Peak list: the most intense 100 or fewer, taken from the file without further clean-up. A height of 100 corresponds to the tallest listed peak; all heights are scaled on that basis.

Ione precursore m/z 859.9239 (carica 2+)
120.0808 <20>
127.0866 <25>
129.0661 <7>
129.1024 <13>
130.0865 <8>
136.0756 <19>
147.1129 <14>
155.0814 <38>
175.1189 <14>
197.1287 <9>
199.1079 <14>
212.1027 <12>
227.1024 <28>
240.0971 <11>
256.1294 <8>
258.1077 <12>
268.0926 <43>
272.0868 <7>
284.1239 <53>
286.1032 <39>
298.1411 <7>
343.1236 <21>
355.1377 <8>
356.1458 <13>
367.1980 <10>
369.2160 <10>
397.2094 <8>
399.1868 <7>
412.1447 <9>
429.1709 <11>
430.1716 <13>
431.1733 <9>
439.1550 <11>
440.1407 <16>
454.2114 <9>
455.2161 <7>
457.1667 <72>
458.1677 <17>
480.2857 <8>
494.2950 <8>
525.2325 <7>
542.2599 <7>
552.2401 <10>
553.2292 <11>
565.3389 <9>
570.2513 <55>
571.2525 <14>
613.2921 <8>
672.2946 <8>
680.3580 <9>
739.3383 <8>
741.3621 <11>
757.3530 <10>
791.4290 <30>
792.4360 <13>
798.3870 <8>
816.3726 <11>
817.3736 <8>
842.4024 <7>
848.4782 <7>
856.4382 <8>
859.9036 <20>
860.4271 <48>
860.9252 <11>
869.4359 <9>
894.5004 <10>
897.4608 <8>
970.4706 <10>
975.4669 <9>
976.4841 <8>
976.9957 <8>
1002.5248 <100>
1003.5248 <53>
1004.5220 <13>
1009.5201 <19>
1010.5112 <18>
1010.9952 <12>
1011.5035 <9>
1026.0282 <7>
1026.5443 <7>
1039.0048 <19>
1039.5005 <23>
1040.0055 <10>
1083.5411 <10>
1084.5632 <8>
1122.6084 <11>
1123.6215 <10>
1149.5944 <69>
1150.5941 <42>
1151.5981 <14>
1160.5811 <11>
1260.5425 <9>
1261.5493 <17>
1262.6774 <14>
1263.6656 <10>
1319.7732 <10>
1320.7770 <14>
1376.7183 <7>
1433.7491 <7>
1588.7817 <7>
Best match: none found

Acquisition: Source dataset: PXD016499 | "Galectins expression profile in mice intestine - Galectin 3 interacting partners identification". The sample material stems from Mus musculus. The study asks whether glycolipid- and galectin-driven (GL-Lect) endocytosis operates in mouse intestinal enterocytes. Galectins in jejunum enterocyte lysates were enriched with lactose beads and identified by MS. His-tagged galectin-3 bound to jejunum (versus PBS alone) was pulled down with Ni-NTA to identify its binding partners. Conditions of this sample: strain: C57BL/6; material: jejunum enterocytes. Protease: trypsin. Fragmentation technique: HCD.